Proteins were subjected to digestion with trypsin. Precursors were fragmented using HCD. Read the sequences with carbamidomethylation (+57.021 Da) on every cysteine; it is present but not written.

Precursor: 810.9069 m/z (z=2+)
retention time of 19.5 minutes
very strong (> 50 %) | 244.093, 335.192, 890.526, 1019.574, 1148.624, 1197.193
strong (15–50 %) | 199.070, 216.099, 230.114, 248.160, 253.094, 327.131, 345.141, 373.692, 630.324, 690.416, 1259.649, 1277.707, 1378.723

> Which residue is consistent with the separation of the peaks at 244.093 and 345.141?
The gap is 101.048, which matches threonine (T), residue mass 101.048.

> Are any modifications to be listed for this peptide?
Nope.

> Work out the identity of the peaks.
248.160 y2 +TK, 335.192 y3 +S, 690.416 y6 +NKL, 890.526 y8 +SL, 1019.574 y9 +E, 1148.624 y10 +E, 244.093 b2 +NE, 345.141 b3 +T, 1259.649 y11-NH3, 630.324 y11-NH3²⁺, 327.131 b3-H2O, 216.099 a2, 230.114 int. TQ

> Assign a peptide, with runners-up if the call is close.
NETQEESLNKLSTK [0.99]

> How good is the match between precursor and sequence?
The error is -0.6 ppm, given a calculated m/z of 810.9074.

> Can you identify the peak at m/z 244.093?
m/z 244.093 is labelled b2, which refers to the first 2 residues (NE), charge 1+.